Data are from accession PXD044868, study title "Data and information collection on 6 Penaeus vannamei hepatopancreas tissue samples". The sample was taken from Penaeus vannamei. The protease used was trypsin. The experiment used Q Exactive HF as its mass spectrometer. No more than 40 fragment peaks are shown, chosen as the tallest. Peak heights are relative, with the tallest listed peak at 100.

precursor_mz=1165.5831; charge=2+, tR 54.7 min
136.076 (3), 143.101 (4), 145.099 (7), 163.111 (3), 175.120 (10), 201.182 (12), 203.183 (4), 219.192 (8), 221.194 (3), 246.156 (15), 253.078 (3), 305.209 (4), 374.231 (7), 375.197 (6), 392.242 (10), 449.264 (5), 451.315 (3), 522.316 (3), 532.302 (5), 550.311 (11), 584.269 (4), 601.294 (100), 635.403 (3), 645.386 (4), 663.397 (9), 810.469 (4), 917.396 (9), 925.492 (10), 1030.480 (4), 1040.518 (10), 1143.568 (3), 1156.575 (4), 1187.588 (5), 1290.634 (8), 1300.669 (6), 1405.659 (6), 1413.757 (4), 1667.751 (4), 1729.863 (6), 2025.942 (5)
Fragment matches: 175.120 = y1 +R, 246.156 = y2 +A, 375.197 = y3 +E, 601.294 = y5 +PE, 917.396 = y8 +SND, 1030.480 = y9 +I, 1143.568 = y10 +L, 1290.634 = y11 +F, 1405.659 = y12 +N(+0.98), 1667.751 = y14 +FD, 392.242 = b1 +(+304.21)-S, 449.264 = b2 +G, 550.311 = b3 +T, 663.397 = b4 +I, 810.469 = b5 +F, 925.492 = b6 +D, 1040.518 = b7 +N(+0.98), 1187.588 = b8 +F, 1300.669 = b9 +L, 1413.757 = b10 +I, 1729.863 = b13 +SND, 584.269 = y5-NH3, 532.302 = b3-H2O, 645.386 = b4-H2O, 522.316 = a3, 635.403 = a4, 1156.575 = prec-H2O²⁺
Putative IDs:
1. (+304.21)-SGTIFDN(+0.98)FLISNDPEEAR - 99%
Modified residues: an iTRAQ 8-plex tag on the N-terminus and deamidation on N7
Calculated mass: 2329.1381 Da
Bond coverage: 14 of 17
Observed mass: 2329.152 Da